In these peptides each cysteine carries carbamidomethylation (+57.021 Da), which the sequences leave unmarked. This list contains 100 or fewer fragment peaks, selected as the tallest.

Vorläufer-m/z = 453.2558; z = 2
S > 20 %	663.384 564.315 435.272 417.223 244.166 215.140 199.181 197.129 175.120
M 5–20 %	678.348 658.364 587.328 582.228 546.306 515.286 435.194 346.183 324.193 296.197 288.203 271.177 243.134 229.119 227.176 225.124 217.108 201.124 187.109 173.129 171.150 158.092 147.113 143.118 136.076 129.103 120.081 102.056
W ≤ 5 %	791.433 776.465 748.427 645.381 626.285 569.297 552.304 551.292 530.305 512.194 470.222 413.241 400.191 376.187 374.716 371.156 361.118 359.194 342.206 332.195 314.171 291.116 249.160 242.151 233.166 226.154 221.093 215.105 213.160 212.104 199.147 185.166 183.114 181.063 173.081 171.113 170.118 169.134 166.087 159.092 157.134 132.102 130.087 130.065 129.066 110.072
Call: ELVEFLR (prob. 99%)
Modified residues: none
Calculated monoisotopic mass: 904.5018 Da
Matched intensity: 54%
Cleavages seen: 6 of 6
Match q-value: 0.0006
Protein match: Kinesin motor domain-containing protein (SMACR_04212, A0A8S8ZIR7)
Residues: 1259-1265
Neutral mass: 904.497 Da
Peak annotations: a1+ 102.056; F immonium 120.081; y1-NH3+ 158.092; y1+ 175.120; int. LV-CO 185.166; int. VE-CO 201.124; int. LV 213.160; a2+ 215.140; b2-H2O+ 225.124; int. VE 229.119; b2+ 243.134; y2-NH3+ 271.177; y2+ 288.203; b3-H2O+ 324.193; y5++ 332.195; b3+ 342.206; int. VEF 376.187; y3+ 435.272; y4-H2O+ 546.306; y4+ 564.315; y5+ 663.384; y6+ 776.465

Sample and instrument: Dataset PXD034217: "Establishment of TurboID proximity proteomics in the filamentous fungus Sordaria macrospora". Organism: Sordaria macrospora. Experimental condition: material: mycelium; medium: Sordaria Westergaard's medium with 50 nM biotin and 40 mg/L arginine; time: 4 days growth; treatment: biotin boost 10 µM, 30 min; extract: biotin affinity purification (Strep-Tactin). The digesting enzyme was trypsin. Acquired on Q Exactive HF. Peaks come from MaxQuant's processed lists, in which most multiply charged fragments are given as 1+.